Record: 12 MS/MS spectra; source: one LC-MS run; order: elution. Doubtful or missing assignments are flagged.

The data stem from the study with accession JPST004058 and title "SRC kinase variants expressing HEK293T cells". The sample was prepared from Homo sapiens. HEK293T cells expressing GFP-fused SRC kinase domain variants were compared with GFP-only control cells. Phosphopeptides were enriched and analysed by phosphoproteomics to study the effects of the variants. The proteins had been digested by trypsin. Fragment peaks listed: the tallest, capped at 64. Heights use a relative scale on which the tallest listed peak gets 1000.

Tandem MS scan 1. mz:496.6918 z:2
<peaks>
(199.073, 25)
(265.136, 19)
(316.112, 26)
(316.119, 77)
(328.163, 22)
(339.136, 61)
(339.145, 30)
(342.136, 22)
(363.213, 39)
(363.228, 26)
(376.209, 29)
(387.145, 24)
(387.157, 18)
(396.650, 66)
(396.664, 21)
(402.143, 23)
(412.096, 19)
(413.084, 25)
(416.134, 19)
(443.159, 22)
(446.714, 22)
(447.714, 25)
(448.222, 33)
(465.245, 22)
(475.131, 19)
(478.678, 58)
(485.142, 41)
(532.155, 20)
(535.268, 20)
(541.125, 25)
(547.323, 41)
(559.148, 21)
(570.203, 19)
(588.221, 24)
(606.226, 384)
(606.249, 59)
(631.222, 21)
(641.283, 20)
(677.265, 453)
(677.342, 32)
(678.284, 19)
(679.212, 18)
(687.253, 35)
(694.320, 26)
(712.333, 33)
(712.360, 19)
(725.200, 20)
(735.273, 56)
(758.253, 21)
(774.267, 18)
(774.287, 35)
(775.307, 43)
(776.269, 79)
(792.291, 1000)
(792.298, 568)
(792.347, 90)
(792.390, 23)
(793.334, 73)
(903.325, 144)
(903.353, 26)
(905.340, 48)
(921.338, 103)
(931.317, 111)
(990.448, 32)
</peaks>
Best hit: AEDAY[Phospho]TSR
Reliability: 98%
Elemental formula: C37H58N11O19P; Precursor mass error: +4.3 ppm
Fragment matches: 606.226 y4+ | 677.265 y5+ | 339.136 y5++ | 792.291 y6+ | 396.650 y6++ | 921.338 y7+ | 316.112 b3+ | 387.145 b4+ | 588.221 y4-H2O+ | 774.287 y6-H2O+ | 903.325 y7-H2O+

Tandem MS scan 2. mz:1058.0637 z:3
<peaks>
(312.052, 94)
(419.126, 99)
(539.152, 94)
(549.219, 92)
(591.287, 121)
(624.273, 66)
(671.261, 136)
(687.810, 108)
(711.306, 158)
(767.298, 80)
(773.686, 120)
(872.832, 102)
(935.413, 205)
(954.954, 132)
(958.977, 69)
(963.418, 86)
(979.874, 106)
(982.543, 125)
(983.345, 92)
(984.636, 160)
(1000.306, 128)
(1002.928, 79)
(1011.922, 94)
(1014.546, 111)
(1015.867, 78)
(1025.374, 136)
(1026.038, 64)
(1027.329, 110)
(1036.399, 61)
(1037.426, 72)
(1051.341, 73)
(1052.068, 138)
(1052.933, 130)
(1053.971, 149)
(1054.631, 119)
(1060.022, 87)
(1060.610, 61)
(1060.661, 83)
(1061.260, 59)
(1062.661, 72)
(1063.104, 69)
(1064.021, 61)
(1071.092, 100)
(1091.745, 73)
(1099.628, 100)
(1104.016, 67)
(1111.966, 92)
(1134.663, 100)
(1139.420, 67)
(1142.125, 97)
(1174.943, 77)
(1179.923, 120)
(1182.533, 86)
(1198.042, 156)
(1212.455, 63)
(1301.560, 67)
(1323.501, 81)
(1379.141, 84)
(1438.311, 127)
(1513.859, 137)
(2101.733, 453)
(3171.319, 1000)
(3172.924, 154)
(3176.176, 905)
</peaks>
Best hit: SGGNSYGSGGASYNPGSHGGYGGGSGGGS[Phospho]SY[Phospho]QGK
Reliability: 10%
Lower-ranked matches: SGGNSYGSGGASYNPGSHGGYGGGSGGGSS[Phospho]Y[Phospho]QGK, 10%; SGGNSYGSGGASYNPGSHGGYGGGSGGGS[Phospho]S[Phospho]YQGK, 5%
These differ only in where the modification sits.
Fragment matches (best match): 1000.306 y9+ | 1139.420 y23++ | 1174.943 y24++ | 767.298 b9+ | 1323.501 y14-H3PO4+ | 1052.068 precursor-H2O+++

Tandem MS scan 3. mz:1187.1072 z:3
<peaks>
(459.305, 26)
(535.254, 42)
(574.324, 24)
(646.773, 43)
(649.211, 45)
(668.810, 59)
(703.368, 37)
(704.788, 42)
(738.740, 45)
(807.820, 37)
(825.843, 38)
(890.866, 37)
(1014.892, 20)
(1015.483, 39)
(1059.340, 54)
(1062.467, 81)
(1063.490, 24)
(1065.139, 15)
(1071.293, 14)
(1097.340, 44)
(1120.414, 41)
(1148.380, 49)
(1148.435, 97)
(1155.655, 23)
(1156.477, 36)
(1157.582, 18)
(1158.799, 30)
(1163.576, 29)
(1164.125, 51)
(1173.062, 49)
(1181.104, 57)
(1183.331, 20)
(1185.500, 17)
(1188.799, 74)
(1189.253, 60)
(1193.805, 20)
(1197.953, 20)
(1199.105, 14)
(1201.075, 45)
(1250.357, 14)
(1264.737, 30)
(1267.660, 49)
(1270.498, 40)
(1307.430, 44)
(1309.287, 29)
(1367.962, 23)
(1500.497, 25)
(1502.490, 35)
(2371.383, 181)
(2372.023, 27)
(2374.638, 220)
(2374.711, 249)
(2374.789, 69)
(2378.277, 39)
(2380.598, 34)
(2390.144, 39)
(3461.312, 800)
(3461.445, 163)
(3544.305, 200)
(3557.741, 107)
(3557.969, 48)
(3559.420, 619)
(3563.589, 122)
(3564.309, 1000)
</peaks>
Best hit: ALEQQEAES[Phospho]DSS[Phospho]DTEEKDDDDDDEEDVGKR
Reliability: 20%
Lower-ranked matches: ALEQQEAES[Phospho]DS[Phospho]SDTEEKDDDDDDEEDVGKR, 10%; ALEQQEAESDS[Phospho]S[Phospho]DTEEKDDDDDDEEDVGKR, 10%; ALEQQEAES[Phospho]DSSDT[Phospho]EEKDDDDDDEEDVGKR, 10%
These differ only in where the modification sits.
Fragment matches (best match): 459.305 y4+ | 574.324 y5+ | 703.368 y6+ | 1062.467 y9+ | 646.773 y11++ | 825.843 y14++ | 1181.104 precursor-H2O+++

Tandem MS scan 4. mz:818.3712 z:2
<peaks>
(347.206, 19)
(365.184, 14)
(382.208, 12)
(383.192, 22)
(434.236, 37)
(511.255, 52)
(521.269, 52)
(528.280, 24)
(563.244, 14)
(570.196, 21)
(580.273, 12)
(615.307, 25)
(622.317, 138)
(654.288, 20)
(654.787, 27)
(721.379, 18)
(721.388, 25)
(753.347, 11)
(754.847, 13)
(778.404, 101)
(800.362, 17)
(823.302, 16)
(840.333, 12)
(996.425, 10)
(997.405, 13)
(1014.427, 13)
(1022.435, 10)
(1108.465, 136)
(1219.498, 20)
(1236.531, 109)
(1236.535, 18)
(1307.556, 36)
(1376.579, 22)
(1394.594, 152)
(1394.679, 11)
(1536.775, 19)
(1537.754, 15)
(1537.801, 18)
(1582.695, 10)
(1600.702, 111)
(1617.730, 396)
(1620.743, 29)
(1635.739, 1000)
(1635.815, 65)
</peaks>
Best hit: QLSAQSY[Phospho]GVTSSTAR
Reliability: 99%
Elemental formula: C64H107N20O28P; Precursor mass error: -1.4 ppm
Fragment matches: 347.206 y3+ | 434.236 y4+ | 521.269 y5+ | 622.317 y6+ | 721.388 y7+ | 778.404 y8+ | 1108.465 y10+ | 1236.531 y11+ | 1307.556 y12+ | 654.288 y12++ | 1394.594 y13+ | 528.280 b5+ | 615.307 b6+ | 1014.427 b9+ | 1219.498 y11-NH3+ | 1376.579 y13-H2O+ | 382.208 b4-H2O+ | 383.192 b4-NH3+ | 511.255 b5-NH3+ | 840.333 b7-H2O+ | 996.425 b9-H2O+ | 997.405 b9-NH3+ | 1635.739 precursor+ | 654.787 y12++ iso1

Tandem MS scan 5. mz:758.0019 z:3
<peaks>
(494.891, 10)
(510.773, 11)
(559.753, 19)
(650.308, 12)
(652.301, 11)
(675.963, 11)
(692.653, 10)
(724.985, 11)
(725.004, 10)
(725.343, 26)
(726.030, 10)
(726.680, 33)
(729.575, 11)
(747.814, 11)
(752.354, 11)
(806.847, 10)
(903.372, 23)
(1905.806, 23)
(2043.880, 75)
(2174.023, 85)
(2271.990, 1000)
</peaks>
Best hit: VEHGSGLTRT[Phospho]PSSEEIS[Phospho]PTK
Reliability: 20%
Lower-ranked matches: VEHGS[Phospho]GLTRTPSSEEIS[Phospho]PTK, 10%; VEHGSGLT[Phospho]RTPSSEEIS[Phospho]PTK, 5%
These differ only in where the modification sits.
Fragment matches (best match): 2043.880 y18+ | 559.753 b10++ | 510.773 b10-H3PO4++ | 725.343 precursor-H3PO4+++ | 2271.990 precursor+

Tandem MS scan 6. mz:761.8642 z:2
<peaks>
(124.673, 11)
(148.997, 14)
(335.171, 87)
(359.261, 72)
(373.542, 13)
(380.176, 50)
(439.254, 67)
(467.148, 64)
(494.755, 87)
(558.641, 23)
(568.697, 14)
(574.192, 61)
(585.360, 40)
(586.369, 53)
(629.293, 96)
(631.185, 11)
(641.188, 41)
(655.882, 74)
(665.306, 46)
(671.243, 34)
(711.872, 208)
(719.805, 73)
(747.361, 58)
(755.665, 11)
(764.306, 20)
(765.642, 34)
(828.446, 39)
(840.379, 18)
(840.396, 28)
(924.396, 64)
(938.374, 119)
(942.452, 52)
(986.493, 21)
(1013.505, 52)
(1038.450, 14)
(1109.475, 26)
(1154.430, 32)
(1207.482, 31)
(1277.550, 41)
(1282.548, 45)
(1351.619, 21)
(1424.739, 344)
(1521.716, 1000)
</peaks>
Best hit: RGSLS[Phospho]NAGDPEIVK
Reliability: 75%
Lower-ranked matches: RGS[Phospho]LSNAGDPEIVK, 15%
These differ only in where the modification sits.
Fragment matches (best match): 359.261 y3+ | 585.360 y5+ | 828.446 y8+ | 1109.475 y10+ | 938.374 b9+ | 1277.550 b12+ | 840.396 b9-H3PO4+

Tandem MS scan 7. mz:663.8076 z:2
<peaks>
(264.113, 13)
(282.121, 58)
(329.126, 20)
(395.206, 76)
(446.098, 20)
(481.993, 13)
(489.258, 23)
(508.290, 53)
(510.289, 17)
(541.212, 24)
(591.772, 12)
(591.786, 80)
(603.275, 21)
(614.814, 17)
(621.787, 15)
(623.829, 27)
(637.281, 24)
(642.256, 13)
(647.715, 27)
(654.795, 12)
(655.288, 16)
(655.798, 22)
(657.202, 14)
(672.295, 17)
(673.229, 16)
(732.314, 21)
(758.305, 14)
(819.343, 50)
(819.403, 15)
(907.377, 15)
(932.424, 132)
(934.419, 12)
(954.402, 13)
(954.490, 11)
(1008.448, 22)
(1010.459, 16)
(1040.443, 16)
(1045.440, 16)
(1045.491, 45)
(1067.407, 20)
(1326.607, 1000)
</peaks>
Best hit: SGHILSY[Phospho]DNIK
Reliability: 99%
Elemental formula: C55H88N15O21P; Precursor mass error: -0.8 ppm
Fragment matches: 489.258 y4+ | 732.314 y5+ | 819.343 y6+ | 932.424 y7+ | 1045.491 y8+ | 591.786 y9++ | 282.121 b3+ | 395.206 b4+ | 508.290 b5+ | 1067.407 b9+ | 264.113 b3-H2O+ | 614.814 precursor-H3PO4++ | 654.795 precursor-H2O++ | 655.288 precursor-NH3++ | 446.098 internal SY[Phospho]D

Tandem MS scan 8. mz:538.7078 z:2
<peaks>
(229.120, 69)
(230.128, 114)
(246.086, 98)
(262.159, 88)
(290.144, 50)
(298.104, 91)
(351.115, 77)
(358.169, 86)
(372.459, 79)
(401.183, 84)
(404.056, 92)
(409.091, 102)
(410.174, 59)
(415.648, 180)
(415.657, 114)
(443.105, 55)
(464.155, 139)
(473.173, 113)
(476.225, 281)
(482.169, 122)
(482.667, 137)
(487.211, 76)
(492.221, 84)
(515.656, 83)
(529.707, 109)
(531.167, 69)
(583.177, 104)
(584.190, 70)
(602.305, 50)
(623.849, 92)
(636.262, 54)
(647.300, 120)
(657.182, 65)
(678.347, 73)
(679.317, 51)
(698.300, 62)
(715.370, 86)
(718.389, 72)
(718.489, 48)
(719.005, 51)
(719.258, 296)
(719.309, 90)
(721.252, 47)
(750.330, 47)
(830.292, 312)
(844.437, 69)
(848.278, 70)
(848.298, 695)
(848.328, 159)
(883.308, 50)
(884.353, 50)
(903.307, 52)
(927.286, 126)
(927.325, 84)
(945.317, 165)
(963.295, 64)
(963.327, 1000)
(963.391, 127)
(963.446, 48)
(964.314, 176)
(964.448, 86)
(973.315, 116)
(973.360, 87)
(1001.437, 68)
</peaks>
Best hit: LDEY[Phospho]WDR
Reliability: 99%
Elemental formula: C45H62N11O18P; Precursor mass error: -0.1 ppm
Fragment matches: 290.144 y2+ | 476.225 y3+ | 719.258 y4+ | 848.298 y5+ | 963.327 y6+ | 482.169 y6++ | 229.120 b2+ | 830.292 y5-H2O+ | 415.648 y5-H2O++ | 945.317 y6-H2O+ | 583.177 b4-H2O+ | 529.707 precursor-H2O++ | 482.667 y6++ iso1

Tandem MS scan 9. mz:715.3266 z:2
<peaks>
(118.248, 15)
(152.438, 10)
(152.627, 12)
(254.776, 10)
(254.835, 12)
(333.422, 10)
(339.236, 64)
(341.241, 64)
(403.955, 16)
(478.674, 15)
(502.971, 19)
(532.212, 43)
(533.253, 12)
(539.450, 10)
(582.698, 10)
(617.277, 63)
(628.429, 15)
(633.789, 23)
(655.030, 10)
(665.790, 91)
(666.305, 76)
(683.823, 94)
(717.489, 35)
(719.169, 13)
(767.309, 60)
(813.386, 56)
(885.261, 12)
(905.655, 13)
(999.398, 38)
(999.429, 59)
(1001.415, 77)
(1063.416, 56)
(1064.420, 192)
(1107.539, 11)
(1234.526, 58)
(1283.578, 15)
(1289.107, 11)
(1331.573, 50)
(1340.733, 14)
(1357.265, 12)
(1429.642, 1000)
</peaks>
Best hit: VPGLPM[Oxidation]SDQY[Phospho]VK
Reliability: 90%
Elemental formula: C60H97N14O22PS; Precursor mass error: +1.8 ppm
Fragment matches: 1063.416 y8+ | 532.212 y8++ | 665.790 y11++ | 813.386 b8+ | 633.789 y11-CH4SO++ | 1429.642 precursor+

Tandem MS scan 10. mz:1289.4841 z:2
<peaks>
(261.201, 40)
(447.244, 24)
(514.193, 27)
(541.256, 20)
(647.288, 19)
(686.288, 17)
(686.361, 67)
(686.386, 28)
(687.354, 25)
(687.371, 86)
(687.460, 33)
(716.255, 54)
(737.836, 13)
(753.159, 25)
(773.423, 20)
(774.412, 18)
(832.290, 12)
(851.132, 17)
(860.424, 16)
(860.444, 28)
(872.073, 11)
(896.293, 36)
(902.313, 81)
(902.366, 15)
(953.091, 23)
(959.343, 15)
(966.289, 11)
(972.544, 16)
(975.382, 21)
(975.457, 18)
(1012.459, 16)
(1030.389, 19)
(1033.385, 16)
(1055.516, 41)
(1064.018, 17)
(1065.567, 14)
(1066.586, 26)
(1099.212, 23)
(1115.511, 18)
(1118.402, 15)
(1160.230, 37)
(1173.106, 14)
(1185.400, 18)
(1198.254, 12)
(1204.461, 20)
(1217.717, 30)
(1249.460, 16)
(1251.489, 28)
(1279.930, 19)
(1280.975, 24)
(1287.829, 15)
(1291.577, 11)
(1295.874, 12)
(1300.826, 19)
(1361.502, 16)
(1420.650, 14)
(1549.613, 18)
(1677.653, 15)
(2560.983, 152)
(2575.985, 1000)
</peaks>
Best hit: [Gln->pyro-Glu]-QC[Carbamidomethyl]LEDSDAGASNEY[Phospho]DSSPAAWNK
Reliability: 60%
Lower-ranked matches: [Gln->pyro-Glu]-QC[Carbamidomethyl]LEDSDAGAS[Phospho]NEYDSSPAAWNK, 25%
These differ only in where the modification sits.
Fragment matches (best match): 686.361 y6+ | 860.424 y8+ | 975.457 y9+ | 975.382 y18++ | 514.193 b4+ | 716.255 b6+ | 902.313 b8+ | 959.343 b9+ | 1030.389 b10+ | 1280.975 precursor-NH3++

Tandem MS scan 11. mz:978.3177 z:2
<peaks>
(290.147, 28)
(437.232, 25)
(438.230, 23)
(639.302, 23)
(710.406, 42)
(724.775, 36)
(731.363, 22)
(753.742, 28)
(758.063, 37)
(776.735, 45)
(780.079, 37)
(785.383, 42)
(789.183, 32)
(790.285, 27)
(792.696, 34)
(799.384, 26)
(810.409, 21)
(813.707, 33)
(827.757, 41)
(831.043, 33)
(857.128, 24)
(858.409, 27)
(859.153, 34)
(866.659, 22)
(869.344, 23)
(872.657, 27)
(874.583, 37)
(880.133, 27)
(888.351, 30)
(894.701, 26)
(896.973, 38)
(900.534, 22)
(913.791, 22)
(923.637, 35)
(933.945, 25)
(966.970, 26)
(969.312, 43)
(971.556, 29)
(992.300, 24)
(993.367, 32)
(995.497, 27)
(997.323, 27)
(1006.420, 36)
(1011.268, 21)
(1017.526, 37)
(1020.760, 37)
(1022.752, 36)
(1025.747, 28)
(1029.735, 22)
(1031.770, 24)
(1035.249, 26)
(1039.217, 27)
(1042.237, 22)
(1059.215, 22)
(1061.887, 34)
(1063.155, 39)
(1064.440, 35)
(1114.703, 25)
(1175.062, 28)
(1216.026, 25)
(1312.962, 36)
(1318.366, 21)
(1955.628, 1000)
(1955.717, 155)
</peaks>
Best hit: DWEDDSDEDMS[Phospho]NFDR
Reliability: 50%
Lower-ranked matches: DWEDDS[Phospho]DEDMSNFDR, 5%
These differ only in where the modification sits.
Fragment matches (best match): 290.147 y2+ | 827.757 y13++ | 992.300 b8+ | 969.312 precursor-H2O++ | 1955.628 precursor+

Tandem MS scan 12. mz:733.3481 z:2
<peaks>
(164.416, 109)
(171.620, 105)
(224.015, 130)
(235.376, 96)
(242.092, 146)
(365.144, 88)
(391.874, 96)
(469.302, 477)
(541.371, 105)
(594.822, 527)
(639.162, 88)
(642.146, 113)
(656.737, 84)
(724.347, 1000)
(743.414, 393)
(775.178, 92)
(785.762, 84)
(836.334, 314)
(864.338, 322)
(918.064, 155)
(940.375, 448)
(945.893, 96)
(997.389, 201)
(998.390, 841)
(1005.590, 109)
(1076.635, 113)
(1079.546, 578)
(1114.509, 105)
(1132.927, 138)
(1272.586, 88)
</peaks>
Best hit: ELILGSET[Phospho]PSSPR
Reliability: 40%
Lower-ranked matches: ELILGSETPSS[Phospho]PR, 10%; ELILGSETPS[Phospho]SPR, 5%
These differ only in where the modification sits.
Fragment matches (best match): 940.375 y8+ | 997.389 y9+ | 469.302 b4+ | 836.334 y7-NH3+ | 724.347 precursor-H2O++